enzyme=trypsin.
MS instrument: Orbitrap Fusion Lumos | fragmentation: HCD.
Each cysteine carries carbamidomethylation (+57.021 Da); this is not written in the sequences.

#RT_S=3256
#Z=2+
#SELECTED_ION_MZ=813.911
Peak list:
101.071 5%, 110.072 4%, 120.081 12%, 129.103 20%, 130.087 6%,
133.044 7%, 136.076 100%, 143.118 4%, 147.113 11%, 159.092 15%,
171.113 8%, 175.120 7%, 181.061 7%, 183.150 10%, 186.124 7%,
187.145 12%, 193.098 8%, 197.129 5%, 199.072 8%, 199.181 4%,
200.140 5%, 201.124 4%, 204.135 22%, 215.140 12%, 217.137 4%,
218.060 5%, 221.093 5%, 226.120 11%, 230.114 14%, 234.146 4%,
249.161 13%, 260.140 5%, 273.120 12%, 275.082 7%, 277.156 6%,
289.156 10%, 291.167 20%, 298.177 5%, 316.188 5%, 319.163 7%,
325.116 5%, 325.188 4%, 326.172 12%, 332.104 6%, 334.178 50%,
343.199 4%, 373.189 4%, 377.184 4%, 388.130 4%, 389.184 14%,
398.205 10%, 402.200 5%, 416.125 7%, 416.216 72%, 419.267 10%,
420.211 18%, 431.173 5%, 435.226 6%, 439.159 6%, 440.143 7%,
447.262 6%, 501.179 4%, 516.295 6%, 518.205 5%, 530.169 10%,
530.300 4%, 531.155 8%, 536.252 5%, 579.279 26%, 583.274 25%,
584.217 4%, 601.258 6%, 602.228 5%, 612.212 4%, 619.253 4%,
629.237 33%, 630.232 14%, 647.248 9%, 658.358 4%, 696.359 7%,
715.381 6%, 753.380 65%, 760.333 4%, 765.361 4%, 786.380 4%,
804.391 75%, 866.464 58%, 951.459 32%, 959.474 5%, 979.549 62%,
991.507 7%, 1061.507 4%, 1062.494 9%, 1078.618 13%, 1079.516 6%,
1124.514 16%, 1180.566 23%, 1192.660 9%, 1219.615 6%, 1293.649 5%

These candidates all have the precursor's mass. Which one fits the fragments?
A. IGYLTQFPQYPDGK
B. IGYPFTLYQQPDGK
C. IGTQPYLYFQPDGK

It is A, IGYLTQFPQYPDGK. Match counts for b and y ions: 13 for A, 7 for B and 5 for C.

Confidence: confident, 99%
Fragment assignments:
101.071 → imm(Q)
120.081 → imm(F)
129.103 → y1-H2O
130.087 → y1-NH3
136.076 → imm(Y)
143.118 → a2
147.113 → y1
171.113 → b2
186.124 → y2-H2O
204.135 → y2
319.163 → y3
325.188 → LTQ-H2O internal
334.178 → b3
343.199 → LTQ internal
373.189 → QFP internal
377.184 → TQF internal
389.184 → PQY internal
398.205 → y4-H2O
416.216 → y4
419.267 → a4
435.226 → GYLT internal
447.262 → b4
530.300 → b5-H2O
536.252 → FPQY internal
579.279 → y5
658.358 → b6-H2O
786.380 → y7-H2O
804.391 → y7
951.459 → y8
1061.507 → y9-H2O
1062.494 → y9-NH3
1079.516 → y9
1180.566 → y10
1293.649 → y11